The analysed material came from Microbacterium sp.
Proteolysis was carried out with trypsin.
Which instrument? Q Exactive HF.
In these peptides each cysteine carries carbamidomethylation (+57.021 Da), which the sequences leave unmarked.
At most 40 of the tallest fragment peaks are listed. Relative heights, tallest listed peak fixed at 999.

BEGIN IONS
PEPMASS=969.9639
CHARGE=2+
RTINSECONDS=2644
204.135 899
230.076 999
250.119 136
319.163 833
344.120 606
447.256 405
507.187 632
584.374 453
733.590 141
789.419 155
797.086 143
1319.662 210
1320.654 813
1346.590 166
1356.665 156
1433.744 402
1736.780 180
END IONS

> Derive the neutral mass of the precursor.
Computed: 1937.913 Da. Method: (m/z − 1.00728) × 2.

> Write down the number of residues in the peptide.
It contains 16 residues.

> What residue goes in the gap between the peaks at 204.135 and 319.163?
The two peaks differ by 115.028; this matches aspartate (D), residue mass 115.027.

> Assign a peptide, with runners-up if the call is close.
NDNYLSEWKNEVKDGK - firm, 99%

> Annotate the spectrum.
y2+ = 204.135 | y3+ = 319.163 | y4+ = 447.256 | y7+ = 789.419 | y11+ = 1319.662 | b2+ = 230.076 | b3+ = 344.120 | b4+ = 507.187

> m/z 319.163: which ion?
It is y3+ at m/z 319.163: the last 3 residues (DGK), charge 1+.